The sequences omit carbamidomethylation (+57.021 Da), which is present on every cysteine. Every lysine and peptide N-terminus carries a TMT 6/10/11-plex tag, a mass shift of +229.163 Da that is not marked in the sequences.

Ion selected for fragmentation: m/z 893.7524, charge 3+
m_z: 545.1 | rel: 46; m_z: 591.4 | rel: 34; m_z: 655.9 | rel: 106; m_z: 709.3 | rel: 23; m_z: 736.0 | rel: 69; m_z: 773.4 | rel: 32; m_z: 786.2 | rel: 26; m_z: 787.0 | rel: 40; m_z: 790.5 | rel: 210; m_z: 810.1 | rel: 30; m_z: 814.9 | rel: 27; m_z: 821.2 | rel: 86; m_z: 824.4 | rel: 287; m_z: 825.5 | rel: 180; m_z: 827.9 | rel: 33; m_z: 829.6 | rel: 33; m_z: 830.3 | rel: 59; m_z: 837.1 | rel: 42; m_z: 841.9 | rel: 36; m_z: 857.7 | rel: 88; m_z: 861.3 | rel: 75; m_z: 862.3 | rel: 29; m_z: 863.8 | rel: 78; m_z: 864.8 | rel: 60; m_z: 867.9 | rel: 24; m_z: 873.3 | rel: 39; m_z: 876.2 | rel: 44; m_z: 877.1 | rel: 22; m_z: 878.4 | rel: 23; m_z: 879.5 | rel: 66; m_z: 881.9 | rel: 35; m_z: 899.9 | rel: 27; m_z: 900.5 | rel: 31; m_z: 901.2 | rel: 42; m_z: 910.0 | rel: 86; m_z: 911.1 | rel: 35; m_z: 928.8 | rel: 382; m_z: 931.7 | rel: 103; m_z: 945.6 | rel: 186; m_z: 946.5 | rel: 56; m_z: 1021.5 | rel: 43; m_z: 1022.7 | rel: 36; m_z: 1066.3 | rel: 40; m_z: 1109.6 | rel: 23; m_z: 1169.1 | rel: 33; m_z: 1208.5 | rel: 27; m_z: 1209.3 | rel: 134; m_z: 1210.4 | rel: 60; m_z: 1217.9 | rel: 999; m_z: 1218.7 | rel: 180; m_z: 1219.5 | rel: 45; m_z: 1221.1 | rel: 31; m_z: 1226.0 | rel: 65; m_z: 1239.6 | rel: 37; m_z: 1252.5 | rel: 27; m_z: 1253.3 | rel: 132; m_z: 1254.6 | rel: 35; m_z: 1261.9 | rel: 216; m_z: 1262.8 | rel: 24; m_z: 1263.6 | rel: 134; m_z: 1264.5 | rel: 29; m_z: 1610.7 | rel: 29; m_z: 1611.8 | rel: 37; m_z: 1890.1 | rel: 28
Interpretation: GTSYADKECTSCAPGSTSDAR, probability 0.99
Modified residues: only the fixed ones
Molecular formula: C102[13C]8H177N29[15N]2O42S2
Calculated mass: 2678.2318 Da
Error: +1.3 ppm
Matched intensity: 55%
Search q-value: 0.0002
Protein: Tyrosine-protein kinase ephrin type A/B receptor-like domain-containing protein (PAPYR_9909, A0ABQ8UAX9)
Residues: 323-343
Observed mass: 2678.235 Da
Residues the ladder does not order: G1-A5, C9-C12, P14-D19
Annotation:
790.5 y8
861.3 y9 +A
928.8 y15(2+)
709.3 b5
824.4 b6 +D
591.4 b7(2+) +K
655.9 b8(2+) +E
910.0 b12(2+)
945.6 b13(2+) +A
1217.9 b19(2+)
1253.3 b20(2+) +A
821.2 b11-H2O(2+)
1209.3 y12 or b19-NH3(2+)
825.5 b6 13C
862.3 y9 13C

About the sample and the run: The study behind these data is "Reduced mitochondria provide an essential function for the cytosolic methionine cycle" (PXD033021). The sample under study is from Paratrimastix pyriformis. Recorded for this sample: material: cells; tmt channels: differential centrifugation subcellular fractions (LOPIT). Digestion: trypsin. Fragment spectra were generated by CID and measured on Orbitrap Fusion. MS2 resolution: low (0.5 m/z tolerance).